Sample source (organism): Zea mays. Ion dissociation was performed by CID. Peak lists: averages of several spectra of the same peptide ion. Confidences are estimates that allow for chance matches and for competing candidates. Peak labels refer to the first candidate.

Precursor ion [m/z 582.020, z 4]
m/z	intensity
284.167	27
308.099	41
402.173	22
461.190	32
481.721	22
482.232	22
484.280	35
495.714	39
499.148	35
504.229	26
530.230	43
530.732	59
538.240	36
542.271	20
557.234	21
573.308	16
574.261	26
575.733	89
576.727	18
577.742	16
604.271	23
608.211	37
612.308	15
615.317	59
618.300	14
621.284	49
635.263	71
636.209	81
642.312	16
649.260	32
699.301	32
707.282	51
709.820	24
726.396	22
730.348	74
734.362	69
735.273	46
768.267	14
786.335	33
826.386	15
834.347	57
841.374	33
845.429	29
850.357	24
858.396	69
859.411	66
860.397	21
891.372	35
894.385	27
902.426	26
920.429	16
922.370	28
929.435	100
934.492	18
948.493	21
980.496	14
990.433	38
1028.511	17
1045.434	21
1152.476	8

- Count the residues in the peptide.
  A total of 20 residues.

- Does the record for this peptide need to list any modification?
  Yes. Modification entry: carbamidomethylation on C10.

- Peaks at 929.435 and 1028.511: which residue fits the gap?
  The two peaks differ by 99.076; this matches valine (V), residue mass 99.068.

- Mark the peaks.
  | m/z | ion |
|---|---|
| 284.167 | y2 |
| 484.280 | y4 |
| 615.317 | y5 |
| 730.348 | y6 |
| 858.396 | y7 |
| 929.435 | y8 |
| 1028.511 | y9 |
| 845.429 | y15++ |
| 499.148 | b4 |
| 636.209 | b5 |
| 735.273 | b6 |
| 834.347 | b7 |
| 891.372 | b8 |
| 990.433 | b9 |
| 495.714 | b9++ |
| 575.733 | b10++ |
| 649.260 | b11++ |
| 841.374 | y7-NH3 |
| 608.211 | a5 |
| 707.282 | a6 |
| 577.742 | precursor-NH3++++ |
| 308.099 | int(C(cam)F) |
| 859.411 | y7 iso1 |

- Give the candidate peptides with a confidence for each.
  DMHDHVVGVC(cam)FVAQDMTVHK
Confidence: 0.99